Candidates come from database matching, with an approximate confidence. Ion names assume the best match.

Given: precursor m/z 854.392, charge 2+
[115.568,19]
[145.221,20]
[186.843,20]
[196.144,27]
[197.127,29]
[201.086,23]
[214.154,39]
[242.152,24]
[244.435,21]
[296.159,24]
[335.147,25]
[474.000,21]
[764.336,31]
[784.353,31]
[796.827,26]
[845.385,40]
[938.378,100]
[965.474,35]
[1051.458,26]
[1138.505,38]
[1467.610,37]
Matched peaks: y2 +C(+57.02)R at 335.147, y8 at 938.378, y9 +L at 1051.458, y10 +S at 1138.505, b2 +QI at 242.152, b3-NH3 at 296.159, a2 at 214.154, parent-H2O^2+ at 845.385, AE internal at 201.086
Proposed sequence: QIAEQSLSC(+57.02)GDLAC(+57.02)R [90%]
Mods: carbamidomethylation on C9 and carbamidomethylation on C14
Theoretical neutral mass: 1706.7716 Da
Share of listed intensity explained: 52%
Bond coverage: 5 of 14
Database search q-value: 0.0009
Protein's organism: Mus musculus
Measured neutral mass: 1706.769 Da
Order not shown by the fragments: Q1-I2, A3-Q5, S8-A13, C14-R15

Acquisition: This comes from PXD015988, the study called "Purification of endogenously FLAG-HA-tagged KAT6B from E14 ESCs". The specimen is from Mus musculus. Digested with trypsin. The instrument in this experiment was Orbitrap Fusion Lumos; ions were fragmented by HCD.